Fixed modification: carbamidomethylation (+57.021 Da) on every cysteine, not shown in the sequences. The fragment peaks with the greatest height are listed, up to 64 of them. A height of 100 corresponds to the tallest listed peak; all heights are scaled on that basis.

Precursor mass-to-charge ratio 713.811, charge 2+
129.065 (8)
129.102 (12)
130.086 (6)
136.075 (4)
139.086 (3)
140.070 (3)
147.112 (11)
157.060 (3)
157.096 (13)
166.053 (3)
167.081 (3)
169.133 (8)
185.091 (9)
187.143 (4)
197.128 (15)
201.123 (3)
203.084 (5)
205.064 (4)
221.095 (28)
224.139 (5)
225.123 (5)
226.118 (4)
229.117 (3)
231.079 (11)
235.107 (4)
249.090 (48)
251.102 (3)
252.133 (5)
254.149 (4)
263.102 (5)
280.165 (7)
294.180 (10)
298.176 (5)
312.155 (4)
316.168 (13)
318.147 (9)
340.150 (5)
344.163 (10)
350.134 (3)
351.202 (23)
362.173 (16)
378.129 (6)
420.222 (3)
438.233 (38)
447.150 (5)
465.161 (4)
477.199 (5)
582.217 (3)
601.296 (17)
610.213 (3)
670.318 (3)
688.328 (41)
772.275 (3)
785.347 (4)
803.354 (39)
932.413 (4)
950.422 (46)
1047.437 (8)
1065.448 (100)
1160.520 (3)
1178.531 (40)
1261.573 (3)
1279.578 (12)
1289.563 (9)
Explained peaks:
| m/z | ion |
|---|---|
| 147.112 | y1 |
| 294.180 | y2 |
| 351.202 | y3 |
| 438.233 | y4 |
| 601.296 | y5 |
| 688.328 | y6 |
| 803.354 | y7 |
| 950.422 | y8 |
| 1065.448 | y9 |
| 1178.531 | y10 |
| 1279.578 | y11 |
| 249.090 | b2 |
| 362.173 | b3 |
| 477.199 | b4 |
| 129.102 | y1-H2O |
| 130.086 | y1-NH3 |
| 420.222 | y4-H2O |
| 670.318 | y6-H2O |
| 785.347 | y7-H2O |
| 932.413 | y8-H2O |
| 1047.437 | y9-H2O |
| 1160.520 | y10-H2O |
| 1261.573 | y11-H2O |
| 185.091 | b2-CH4SO |
| 231.079 | b2-H2O |
| 298.176 | b3-CH4SO |
| 344.163 | b3-H2O |
| 221.095 | a2 |
| 201.123 | internal-ID-CO |
| 229.117 | internal-ID |
| 235.107 | internal-DF-CO |
| 251.102 | internal-SY |
| 263.102 | internal-DF |
| 350.134 | internal-FDS |
| 378.129 | internal-DFD |
| 465.161 | internal-DFDS |
| 136.075 | imm(Y) |
Top candidate: M[Oxidation]TIDFDSYSGFK (confident, 99%)
Calculated mass: 1425.6122 Da
Matched intensity: 79%
Bonds covered: 11 of 11
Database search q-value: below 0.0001
Species: Flavobacterium johnsoniae
Measured neutral mass: 1425.607 Da
Order not fixed by the main ion series: none

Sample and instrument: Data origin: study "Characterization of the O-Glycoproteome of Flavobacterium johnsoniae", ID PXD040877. Species: Flavobacterium johnsoniae UW101. Digestion: trypsin. These spectra were measured on Orbitrap Fusion Lumos.